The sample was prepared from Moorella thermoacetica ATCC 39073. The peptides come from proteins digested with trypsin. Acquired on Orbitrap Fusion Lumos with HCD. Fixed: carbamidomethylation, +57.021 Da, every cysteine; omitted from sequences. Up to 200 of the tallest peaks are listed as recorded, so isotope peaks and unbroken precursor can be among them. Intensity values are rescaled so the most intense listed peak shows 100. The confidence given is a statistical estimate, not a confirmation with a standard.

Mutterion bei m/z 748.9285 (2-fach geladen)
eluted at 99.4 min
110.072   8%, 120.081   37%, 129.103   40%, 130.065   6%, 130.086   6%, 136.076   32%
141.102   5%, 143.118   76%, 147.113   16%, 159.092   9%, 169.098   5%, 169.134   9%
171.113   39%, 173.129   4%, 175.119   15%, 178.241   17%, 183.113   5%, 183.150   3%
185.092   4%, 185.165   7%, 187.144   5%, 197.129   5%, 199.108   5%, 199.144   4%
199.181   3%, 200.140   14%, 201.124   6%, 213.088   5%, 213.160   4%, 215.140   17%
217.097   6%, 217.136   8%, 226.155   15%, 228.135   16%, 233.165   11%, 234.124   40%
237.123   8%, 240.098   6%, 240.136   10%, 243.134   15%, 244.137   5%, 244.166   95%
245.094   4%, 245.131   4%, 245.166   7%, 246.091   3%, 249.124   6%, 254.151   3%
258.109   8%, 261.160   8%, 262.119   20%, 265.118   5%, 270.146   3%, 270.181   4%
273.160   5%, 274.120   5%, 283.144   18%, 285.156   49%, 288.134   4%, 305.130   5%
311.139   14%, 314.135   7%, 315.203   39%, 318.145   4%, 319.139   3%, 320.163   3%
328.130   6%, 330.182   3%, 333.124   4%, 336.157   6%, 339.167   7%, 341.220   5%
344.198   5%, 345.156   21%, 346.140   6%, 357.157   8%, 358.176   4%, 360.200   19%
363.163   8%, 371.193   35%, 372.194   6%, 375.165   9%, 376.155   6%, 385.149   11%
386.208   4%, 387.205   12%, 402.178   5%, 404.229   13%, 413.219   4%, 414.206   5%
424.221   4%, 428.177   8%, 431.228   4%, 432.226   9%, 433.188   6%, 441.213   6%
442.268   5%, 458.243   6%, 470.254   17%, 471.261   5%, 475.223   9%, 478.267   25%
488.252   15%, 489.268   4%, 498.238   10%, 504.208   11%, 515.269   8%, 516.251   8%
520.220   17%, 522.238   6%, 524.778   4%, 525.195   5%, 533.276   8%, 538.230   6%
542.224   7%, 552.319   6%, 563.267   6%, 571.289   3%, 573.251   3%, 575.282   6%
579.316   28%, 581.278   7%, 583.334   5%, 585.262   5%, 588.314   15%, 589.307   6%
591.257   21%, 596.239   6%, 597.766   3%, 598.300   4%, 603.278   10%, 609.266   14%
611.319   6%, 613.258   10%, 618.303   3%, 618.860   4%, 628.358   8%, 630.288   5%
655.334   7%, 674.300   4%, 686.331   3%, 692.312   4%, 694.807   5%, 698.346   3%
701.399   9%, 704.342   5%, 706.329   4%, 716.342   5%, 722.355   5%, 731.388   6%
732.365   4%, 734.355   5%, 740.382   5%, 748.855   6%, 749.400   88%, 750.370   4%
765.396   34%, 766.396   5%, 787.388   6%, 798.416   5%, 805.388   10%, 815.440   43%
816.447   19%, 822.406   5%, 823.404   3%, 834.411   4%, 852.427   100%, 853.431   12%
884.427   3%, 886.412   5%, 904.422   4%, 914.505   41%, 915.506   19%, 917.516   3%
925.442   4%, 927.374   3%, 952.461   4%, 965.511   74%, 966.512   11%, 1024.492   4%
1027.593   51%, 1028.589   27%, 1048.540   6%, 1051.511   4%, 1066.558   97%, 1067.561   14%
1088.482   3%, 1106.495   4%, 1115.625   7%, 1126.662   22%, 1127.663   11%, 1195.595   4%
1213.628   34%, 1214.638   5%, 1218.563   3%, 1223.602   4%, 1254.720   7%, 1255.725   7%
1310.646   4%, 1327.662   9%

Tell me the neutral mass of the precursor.
The expression (m/z − 1.00728) × 2 evaluates to 1495.842 Da.

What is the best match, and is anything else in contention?
#1 LEQVLVNLLDNAR, 0.99

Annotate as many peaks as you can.
175.119: y1; 215.140: a2; 243.134: b2; 244.137: b2+i; 360.200: y3; 371.193: b3; 372.194: b3+i; 475.223: y4; 571.289: y5-NH3; 588.314: y5; 618.860: y11-H2O^2; 701.399: y6; 798.416: y7-NH3; 815.440: y7; 816.447: y7+i; 914.505: y8; 915.506: y8+i; 1027.593: y9; 1028.589: y9+i; 1126.662: y10; 1127.663: y10+i; 1254.720: y11; 1255.725: y11+i
Apparently also in the isolation window: GLNFTISWTYAPK [z=2] - 147.113: y1; 171.113: b2; 244.166: y2; 285.156: b3; 315.203: y3; 432.226: b4; 478.267: y4; 533.276: b5; 579.316: y5; 765.396: y6; 852.427: y7; 965.511: y8; 1066.558: y9; 1213.628: y10